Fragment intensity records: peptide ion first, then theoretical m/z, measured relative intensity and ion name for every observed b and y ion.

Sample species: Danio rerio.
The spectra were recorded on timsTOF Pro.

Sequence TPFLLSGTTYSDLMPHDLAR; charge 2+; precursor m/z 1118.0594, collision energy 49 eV
199.108 [62] (b2)
246.156 [40] (y2)
346.176 [100] (b3)
359.240 [96] (y3)
459.260 [53] (b4)
474.267 [23] (y4)
572.344 [46] (b5)
611.326 [22] (y5)
659.376 [28] (b6)
708.379 [44] (y6)
716.398 [33] (b7)
817.445 [21] (b8)
839.419 [36] (y7)
918.493 [34] (b9)
952.503 [36] (y8)
1067.530 [62] (y9)
1081.556 [12] (b10)
1154.562 [14] (y10)
1283.615 [50] (b12)
1317.626 [13] (y11)
1418.673 [46] (y12)
1519.721 [47] (y13)

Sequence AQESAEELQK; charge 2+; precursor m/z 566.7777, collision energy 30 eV
275.171 [12] (y2)
329.146 [64] (b3)
388.255 [82] (y3)
416.178 [29] (b4)
487.215 [30] (b5)
517.298 [100] (y4)
646.341 [26] (y5)
717.378 [81] (y6)
804.410 [88] (y7)
933.452 [75] (y8)

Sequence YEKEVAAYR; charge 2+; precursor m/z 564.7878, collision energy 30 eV
293.113 [20] (b2)
338.182 [91] (y2)
409.219 [92] (y3)
421.208 [90] (b3)
480.257 [38] (y4)
550.251 [38] (b4)
579.325 [100] (y5)
649.319 [10] (b5)
708.367 [60] (y6)
720.356 [53] (b6)
836.462 [41] (y7)
965.505 [48] (y8)